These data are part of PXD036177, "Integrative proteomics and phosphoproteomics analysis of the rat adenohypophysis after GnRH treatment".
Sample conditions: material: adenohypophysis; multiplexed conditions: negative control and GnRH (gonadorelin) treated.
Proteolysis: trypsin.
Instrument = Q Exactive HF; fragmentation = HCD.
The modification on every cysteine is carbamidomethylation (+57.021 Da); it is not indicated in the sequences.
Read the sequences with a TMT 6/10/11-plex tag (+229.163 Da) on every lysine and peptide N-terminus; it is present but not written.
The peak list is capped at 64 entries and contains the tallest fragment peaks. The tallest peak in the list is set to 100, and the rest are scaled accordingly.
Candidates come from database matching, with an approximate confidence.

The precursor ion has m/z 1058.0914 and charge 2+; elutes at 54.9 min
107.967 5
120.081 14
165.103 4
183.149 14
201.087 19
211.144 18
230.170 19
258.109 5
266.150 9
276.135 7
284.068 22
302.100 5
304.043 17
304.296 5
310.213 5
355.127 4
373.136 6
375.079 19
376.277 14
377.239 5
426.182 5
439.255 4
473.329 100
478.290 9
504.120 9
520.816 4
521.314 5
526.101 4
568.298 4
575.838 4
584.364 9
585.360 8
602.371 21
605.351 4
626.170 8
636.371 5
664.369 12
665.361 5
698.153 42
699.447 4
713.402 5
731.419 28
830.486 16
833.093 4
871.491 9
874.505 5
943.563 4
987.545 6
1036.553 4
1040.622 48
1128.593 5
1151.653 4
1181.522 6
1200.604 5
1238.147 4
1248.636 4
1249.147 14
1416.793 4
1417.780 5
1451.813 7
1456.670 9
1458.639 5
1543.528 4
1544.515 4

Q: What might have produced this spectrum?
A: FTWPLIAADGGYAFK (very high)

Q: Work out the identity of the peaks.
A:
376.277,y1
871.491,y6
1128.593,y9
1451.813,y12
377.239,b1
478.290,b2
664.369,b3
874.505,b5
1040.622,b7-H2O
636.371,a3
120.081,immonium F
230.170,intact tag